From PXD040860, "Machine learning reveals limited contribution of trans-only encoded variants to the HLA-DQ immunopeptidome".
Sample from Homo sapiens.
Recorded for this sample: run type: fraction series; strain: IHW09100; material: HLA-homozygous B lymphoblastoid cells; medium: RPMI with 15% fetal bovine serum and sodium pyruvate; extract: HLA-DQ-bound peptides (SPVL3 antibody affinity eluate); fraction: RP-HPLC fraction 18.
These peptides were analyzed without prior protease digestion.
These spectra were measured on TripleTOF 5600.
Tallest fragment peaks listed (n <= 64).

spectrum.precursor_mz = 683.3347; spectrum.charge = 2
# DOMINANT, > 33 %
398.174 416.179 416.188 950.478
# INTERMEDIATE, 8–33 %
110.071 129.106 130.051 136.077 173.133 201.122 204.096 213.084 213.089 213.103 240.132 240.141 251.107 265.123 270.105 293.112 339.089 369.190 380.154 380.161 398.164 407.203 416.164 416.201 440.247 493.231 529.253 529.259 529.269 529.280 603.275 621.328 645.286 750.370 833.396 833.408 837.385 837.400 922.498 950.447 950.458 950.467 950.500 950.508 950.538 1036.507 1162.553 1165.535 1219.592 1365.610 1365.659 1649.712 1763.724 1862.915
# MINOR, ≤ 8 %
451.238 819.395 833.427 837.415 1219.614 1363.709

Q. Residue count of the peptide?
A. Length: 12 residues.

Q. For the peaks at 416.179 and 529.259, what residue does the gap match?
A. Peak-to-peak difference 113.080; matches leucine or isoleucine (L/I), residue mass 113.084.

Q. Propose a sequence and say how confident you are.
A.
1. SLEKSYELPDGQ [99%]

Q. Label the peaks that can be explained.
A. 130.051 y1-NH3, 136.077 imm Y, 201.122 b2, 204.096 y2, 270.105 internal PDG, 398.164 y4-H2O, 416.179 y4, 440.247 b4-H2O, 493.231 internal SYEL, 529.259 y5, 819.395 b7-H2O, 837.400 b7, 950.478 b8, 1036.507 y9, 1162.553 b10, 1165.535 y10, 1219.592 b11

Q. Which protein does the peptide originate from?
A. Actin, cytoplasmic 2 (ACTG1, P63261), residues 235 to 246; number of other genes with the same peptide: 9.

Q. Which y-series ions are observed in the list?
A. y2, y4, y5, y9 and y10.

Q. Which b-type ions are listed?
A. b2, b7, b8, b10 and b11.